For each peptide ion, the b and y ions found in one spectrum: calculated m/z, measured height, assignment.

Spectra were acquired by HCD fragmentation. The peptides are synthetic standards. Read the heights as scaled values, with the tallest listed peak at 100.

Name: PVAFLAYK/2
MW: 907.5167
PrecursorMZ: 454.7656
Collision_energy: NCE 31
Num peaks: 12
147.113 21 y1
197.128 39 b2
268.166 16 b3
310.176 36 y2
381.213 26 y3
415.234 8 b4
494.297 15 y4
528.318 6 b5
599.355 7 b6
641.366 18 y5
712.403 100 y6
811.471 45 y7

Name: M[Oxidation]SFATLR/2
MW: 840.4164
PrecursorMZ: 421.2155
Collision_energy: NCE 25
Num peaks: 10
175.119 12 y1
235.075 31 b2
288.203 11 y2
304.182 5 y5(2+)
382.143 16 b3
389.251 32 y3
453.180 2 b4
460.288 100 y4
607.356 86 y5
694.388 42 y6

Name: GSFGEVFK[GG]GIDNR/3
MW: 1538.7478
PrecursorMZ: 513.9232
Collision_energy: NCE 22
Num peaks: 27
145.061 16 b2
175.119 2 y1
259.140 2 y4(2+)
287.651 2 y5(2+)
289.162 16 y2
292.129 2 b3
349.151 3 b4
404.189 32 y3
408.720 41 y6(2+)
478.193 5 b5
482.254 36 y7(2+)
483.738 6 b8(2+)
512.248 3 b9(2+)
517.273 12 y4
531.788 25 y8(2+)
568.790 2 b10(2+)
574.294 80 y5
577.262 7 b6
596.309 13 y9(2+)
624.820 100 y10(2+)
698.354 92 y11(2+)
724.330 9 b7
816.432 8 y6
963.501 5 y7
966.468 2 b8
1023.489 6 b9
1062.569 2 y8

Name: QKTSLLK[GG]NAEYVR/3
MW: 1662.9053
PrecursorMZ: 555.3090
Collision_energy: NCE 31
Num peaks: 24
175.119 18 y1
257.161 5 b2
274.187 9 y2
358.208 2 b3
376.190 1 y6(2+)
437.251 43 y3
445.241 1 b4
457.277 2 b7(2+)
497.259 30 y7(2+)
514.298 3 b8(2+)
553.801 15 y8(2+)
558.325 5 b5
566.293 73 y4
610.343 4 y9(2+)
637.330 71 y5
653.859 3 y10(2+)
671.409 12 b6
695.870 3 b11(2+)
704.383 7 y11(2+)
751.373 100 y6
768.431 5 y12(2+)
913.547 1 b7
993.511 16 y7
1106.595 3 y8

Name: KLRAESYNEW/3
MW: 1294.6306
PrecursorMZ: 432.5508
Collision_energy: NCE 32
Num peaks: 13
205.097 100 y1
299.687 5 b5(2+)
334.140 2 y2
343.203 16 b6(2+)
398.287 6 b3
424.735 37 b7(2+)
469.325 4 b4
481.756 59 b8(2+)
546.278 26 b9(2+)
598.367 20 b5
685.399 19 b6
848.462 36 b7
962.505 38 b8

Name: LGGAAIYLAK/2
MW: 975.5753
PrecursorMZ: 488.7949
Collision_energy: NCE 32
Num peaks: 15
147.113 8 y1
171.113 34 b2
218.150 16 y2
228.134 26 b3
299.171 5 b4
331.234 20 y3
370.208 13 b5
483.293 3 b6
494.297 37 y4
607.381 18 y5
646.356 9 b7
678.419 31 y6
749.456 8 y7
806.477 37 y8
863.499 100 y9

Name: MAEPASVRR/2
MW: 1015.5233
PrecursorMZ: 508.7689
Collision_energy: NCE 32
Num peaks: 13
175.119 18 y1
203.085 27 b2
332.127 11 b3
343.209 100 y6(2+)
407.730 15 y7(2+)
430.288 2 y3
443.249 10 y8(2+)
517.320 4 y4
588.358 4 y5
685.410 25 y6
814.453 4 y7
842.419 8 b8
885.490 3 y8

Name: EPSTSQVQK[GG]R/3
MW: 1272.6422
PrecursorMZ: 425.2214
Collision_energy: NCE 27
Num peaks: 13
175.119 14 y1
273.161 7 y3(2+)
322.696 14 y4(2+)
386.725 5 y5(2+)
417.257 34 y2
430.241 48 y6(2+)
480.765 20 y7(2+)
524.281 31 y8(2+)
545.315 100 y3
630.273 6 b6
644.384 73 y4
772.442 17 y5
859.474 21 y6

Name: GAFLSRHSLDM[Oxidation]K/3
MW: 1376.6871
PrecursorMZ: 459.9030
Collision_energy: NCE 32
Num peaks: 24
129.066 39 b2
147.113 31 y1
276.134 44 b3
294.148 100 y2
305.149 1 y5(2+)
373.679 2 y6(2+)
385.209 5 b7(2+)
389.218 1 b4
409.175 13 y3
428.725 10 b8(2+)
451.729 4 y7(2+)
485.267 2 b9(2+)
495.245 81 y8(2+)
522.259 8 y4
542.780 44 b10(2+)
551.787 93 y9(2+)
609.291 17 y5
625.322 61 y10(2+)
632.352 10 b6
660.840 2 y11(2+)
746.350 5 y6
769.410 3 b7
856.442 1 b8
989.483 4 y8

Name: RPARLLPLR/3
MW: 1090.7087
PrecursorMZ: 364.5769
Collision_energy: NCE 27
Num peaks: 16
175.119 44 y1
193.132 7 y3(2+)
241.153 23 b4(2+)
254.161 2 b2
288.203 3 y2
297.695 6 b5(2+)
325.198 4 b3
354.237 37 b6(2+)
384.266 1 y6(2+)
385.256 53 y3
402.764 8 b7(2+)
419.785 4 y7(2+)
459.306 31 b8(2+)
468.311 100 y8(2+)
498.340 12 y4
611.424 12 y5